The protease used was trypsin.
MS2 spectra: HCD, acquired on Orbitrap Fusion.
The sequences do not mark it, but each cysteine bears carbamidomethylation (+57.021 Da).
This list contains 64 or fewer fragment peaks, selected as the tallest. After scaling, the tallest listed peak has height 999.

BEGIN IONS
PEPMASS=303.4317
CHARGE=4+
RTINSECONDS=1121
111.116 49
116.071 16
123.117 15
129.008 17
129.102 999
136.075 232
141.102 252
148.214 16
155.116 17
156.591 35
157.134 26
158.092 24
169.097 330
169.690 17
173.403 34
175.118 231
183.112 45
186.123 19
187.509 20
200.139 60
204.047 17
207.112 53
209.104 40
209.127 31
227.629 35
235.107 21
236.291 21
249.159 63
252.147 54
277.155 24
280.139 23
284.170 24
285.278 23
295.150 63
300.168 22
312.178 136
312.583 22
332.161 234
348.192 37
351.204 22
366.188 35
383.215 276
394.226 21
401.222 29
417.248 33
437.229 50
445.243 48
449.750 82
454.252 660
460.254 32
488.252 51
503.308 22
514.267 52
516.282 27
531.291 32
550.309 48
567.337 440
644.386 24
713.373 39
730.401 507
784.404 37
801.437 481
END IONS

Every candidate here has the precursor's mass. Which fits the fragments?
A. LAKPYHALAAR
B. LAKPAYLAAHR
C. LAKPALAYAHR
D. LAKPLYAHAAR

Candidate B, LAKPAYLAAHR. b and y ion matches: 5 for A, 13 for B, 9 for C and 7 for D.

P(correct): 0.99
What each peak is: [(136.075, "imm. Y"), (141.102, "internal-PA-CO"), (156.591, "y2++"), (157.134, "a2"), (158.092, "y1-NH3"), (169.097, "internal-PA"), (175.118, "y1"), (200.139, "internal-AK"), (207.112, "internal-AY-CO"), (209.104, "internal-AH"), (227.629, "y4++"), (235.107, "internal-AY"), (249.159, "internal-YL-CO"), (277.155, "internal-YL"), (280.139, "internal-AAH"), (284.170, "y5++"), (295.150, "y2-NH3"), (300.168, "y8+++"), (312.178, "y2"), (332.161, "internal-PAY"), (348.192, "internal-AYL"), (366.188, "y3-NH3"), (383.215, "y3"), (401.222, "y7++"), (437.229, "y4-NH3"), (445.243, "internal-PAYL"), (449.750, "y8++"), (454.252, "y4"), (460.254, "internal-KPAY"), (516.282, "internal-PAYLA"), (550.309, "y5-NH3"), (567.337, "y5"), (713.373, "y6-NH3"), (730.401, "y6"), (784.404, "y7-NH3"), (801.437, "y7")]